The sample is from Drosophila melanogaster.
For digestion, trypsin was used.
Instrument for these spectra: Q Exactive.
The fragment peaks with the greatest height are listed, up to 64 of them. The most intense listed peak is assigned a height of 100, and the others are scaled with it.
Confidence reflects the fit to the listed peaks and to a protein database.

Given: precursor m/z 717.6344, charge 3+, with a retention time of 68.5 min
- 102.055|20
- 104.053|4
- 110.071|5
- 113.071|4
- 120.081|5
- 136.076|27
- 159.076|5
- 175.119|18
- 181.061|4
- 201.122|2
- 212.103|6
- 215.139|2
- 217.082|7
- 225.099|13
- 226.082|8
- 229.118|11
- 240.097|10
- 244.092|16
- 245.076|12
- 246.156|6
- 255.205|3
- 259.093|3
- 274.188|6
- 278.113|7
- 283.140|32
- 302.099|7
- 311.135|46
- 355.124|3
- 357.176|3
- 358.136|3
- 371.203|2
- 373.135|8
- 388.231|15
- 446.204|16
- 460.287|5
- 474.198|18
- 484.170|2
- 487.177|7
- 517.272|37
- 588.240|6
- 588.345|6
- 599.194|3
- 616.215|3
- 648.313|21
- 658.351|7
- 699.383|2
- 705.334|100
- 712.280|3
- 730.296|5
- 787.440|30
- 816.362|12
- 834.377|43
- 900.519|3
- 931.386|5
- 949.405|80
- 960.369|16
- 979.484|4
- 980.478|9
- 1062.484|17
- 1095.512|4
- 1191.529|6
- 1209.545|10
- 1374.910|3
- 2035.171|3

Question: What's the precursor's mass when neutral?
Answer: Taking the proton mass 1.00728 off the m/z and then multiplying by 3 gives 2149.881 Da.

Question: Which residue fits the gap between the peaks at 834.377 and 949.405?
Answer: Subtraction gives 115.028, which matches the residue mass of aspartate (D) (115.027).

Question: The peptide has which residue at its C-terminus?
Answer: Residue: arginine (R).

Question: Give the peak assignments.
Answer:
- y1 +R, 175.12
- y2 +V, 274.19
- y3 +N, 388.23
- y4 +E, 517.27
- y5 +M, 648.31
- y6 +G, 705.33
- y7 +E, 834.38
- y8 +D, 949.41
- y9 +L, 1062.48
- y10 +E, 1191.53
- b3 +[-17.0265]-QGA, 240.10
- b4 +A, 311.14
- b5 +Y, 474.20
- b6 +N, 588.24
- b9 +ENE, 960.37
- y3-NH3, 371.20
- y7-H2O, 816.36
- y8-H2O, 931.39
- a3, 212.10
- a4, 283.14
- a5, 446.20
- internal-LD-CO, 201.12
- internal-DE-CO, 217.08
- internal-NE-H2O, 226.08
- internal-LD, 229.12
- internal-NE, 244.09
- internal-DE, 245.08
- internal-EE, 259.09
- internal-YN, 278.11
- internal-DEG, 302.10
- internal-ENE-H2O, 355.12
- internal-NEN, 358.14
- internal-ENE, 373.14
- internal-NENE, 487.18
- E immonium, 102.06
- M immonium, 104.05
- Y immonium, 136.08

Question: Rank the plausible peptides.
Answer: [-17.0265]-QGAAYNENEELDEGMENVR 0.99

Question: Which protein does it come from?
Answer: Cytosol aminopeptidase (loopin-1, Q7K2S9), residues 110 to 128.